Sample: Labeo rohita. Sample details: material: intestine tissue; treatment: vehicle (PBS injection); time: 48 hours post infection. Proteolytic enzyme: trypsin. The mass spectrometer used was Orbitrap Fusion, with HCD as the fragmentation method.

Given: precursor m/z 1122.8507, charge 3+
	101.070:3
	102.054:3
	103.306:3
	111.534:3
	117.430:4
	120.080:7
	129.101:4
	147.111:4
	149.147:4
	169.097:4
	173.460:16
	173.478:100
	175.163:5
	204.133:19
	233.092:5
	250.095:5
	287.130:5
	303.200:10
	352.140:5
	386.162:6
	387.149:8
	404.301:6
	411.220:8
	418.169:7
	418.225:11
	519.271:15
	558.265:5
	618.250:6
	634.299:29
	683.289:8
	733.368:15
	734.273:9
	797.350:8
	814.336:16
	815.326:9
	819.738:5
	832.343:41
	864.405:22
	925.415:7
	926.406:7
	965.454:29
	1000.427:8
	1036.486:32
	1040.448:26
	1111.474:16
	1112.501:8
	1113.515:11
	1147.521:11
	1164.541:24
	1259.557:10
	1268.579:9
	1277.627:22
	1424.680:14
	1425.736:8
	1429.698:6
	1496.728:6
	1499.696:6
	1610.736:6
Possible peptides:
* MTGQAEDVPALEEQEQDAFLQATMVDTDVGK	0.99
Molecular formula: C141H224N36O55S2
Theoretical neutral mass: 3365.5279 Da
Mass error: +0.7 ppm
Intensity explained: 59%
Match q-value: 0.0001
Protein match: Uridylate-specific endoribonuclease (ROHU_011728, A0A498L5V8)
Precursor neutral mass: 3365.530 Da
Stretches of unproven order: M1-T2, G3-Q4, A5-E6, D7-V8, P9-A10, E12-A18
Peaks accounted for: 101.070 Q immonium | 102.054 E immonium | 120.080 F immonium | 129.101 y1-18 | 147.111 y1 | 169.097 int PA | 204.133 y2 | 233.092 b2 | 287.130 int TGQ | 303.200 y3 | 386.162 int QEQ | 387.149 int EEQ | 411.220 int PALE | 418.169 b4 | 418.225 y4 | 519.271 y5 | 618.250 b6 | 634.299 y6 | 733.368 y7 | 814.336 b8-18 | 815.326 b8-17 | 832.343 b8 | 864.405 y8 | 925.415 y17-18(2+) | 965.454 y9 | 1000.427 b10 | 1036.486 y10 | 1113.515 b11 | 1147.521 y11-17 | 1164.541 y11 | 1277.627 y12 | 1424.680 y13